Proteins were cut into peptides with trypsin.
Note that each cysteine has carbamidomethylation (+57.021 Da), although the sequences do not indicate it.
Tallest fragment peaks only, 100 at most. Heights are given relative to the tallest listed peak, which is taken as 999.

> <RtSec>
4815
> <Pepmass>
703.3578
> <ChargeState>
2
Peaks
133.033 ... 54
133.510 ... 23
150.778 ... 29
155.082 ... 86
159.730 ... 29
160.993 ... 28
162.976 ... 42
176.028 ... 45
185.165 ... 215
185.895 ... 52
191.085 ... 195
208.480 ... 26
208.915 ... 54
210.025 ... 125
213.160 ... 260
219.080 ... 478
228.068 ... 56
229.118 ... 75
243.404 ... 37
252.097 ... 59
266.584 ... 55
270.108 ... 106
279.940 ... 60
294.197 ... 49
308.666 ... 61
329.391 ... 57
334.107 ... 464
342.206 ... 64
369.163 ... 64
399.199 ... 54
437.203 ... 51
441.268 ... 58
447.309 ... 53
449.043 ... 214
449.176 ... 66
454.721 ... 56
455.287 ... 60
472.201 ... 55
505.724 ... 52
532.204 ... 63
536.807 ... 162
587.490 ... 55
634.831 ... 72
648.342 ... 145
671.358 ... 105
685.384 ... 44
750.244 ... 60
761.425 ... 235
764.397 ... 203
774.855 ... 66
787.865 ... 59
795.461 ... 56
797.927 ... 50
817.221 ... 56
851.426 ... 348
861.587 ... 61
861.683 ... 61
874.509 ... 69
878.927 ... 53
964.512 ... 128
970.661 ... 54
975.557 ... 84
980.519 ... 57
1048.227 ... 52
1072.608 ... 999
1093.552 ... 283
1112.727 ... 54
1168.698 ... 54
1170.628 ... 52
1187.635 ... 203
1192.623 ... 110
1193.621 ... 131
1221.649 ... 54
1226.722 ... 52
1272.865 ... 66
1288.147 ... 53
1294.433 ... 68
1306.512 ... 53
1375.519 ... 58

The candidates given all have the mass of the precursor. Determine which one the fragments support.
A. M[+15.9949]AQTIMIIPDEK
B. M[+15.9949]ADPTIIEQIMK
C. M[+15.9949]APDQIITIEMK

B

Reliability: 99%
Matched peaks:
| m/z | ion |
|---|---|
| 155.08 | b2-CH4SO |
| 191.09 | a2 |
| 219.08 | b2 |
| 270.11 | b3-CH4SO |
| 334.11 | b3 |
| 532.20 | b5 |
| 536.81 | y9++ |
| 648.34 | y5 |
| 671.36 | p-CH4SO++ |
| 761.43 | y6 |
| 874.51 | y7 |
| 975.56 | y8 |
| 1072.61 | y9 |
| 1187.64 | y10 |